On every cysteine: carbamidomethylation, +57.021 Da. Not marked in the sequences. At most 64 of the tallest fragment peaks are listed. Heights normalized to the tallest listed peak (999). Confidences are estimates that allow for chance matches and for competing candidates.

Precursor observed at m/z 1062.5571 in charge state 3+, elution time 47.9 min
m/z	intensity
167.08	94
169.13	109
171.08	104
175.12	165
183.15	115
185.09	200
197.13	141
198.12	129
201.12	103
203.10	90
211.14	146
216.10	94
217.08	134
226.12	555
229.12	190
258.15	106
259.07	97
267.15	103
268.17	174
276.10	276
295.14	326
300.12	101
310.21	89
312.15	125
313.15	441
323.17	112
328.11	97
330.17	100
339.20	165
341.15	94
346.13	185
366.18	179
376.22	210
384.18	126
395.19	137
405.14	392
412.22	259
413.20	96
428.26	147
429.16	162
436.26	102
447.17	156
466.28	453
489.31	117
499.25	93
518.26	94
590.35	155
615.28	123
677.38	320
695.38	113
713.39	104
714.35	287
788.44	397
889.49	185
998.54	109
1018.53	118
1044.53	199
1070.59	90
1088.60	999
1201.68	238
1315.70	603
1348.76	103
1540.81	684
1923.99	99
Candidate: M(ox)QEPLVPVAAPLPQSAPQPSLETPPQPPPR
Confidence: 90%
Other possibilities: none
Calculated mass: 3184.6591 Da; Matched intensity: 42%; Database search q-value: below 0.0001; Protein: phosphoinositide 5-phosphatase (SYNJ1, A0ABI7XMD3)
Fragment ions: y1 at 175.12, b2-NH3 at 259.07, int(PVA) at 268.17, b2 at 276.10, int(PQS-H2O) at 295.14, int(PLV) at 310.21, int(PQS) at 313.15, int(PQP) at 323.17, int(LPQ) at 339.20, b3-CH4SO at 341.15, b3 at 405.14, y4 at 466.28, b5 at 615.28, b6 at 714.35, y7 at 788.44, y8 at 889.49, y9 at 1018.53, y12 at 1315.70, y14 at 1540.81, y18 at 1923.99
Likely also present: LDTTEDTFLPSQVSTLTQK, charge 2, m/z 1062.55; its peaks: b2 at 229.12, b3 at 330.17, y3 at 376.22, y5 at 590.35, y6 at 677.38, y10 at 1088.60, y11 at 1201.68, y12 at 1348.76

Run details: The sample was taken from Felis catus. Sample conditions: material: brain tissue; health: healthy. Protease for the digest: trypsin. MS instrument: Q Exactive HF | fragmentation: HCD.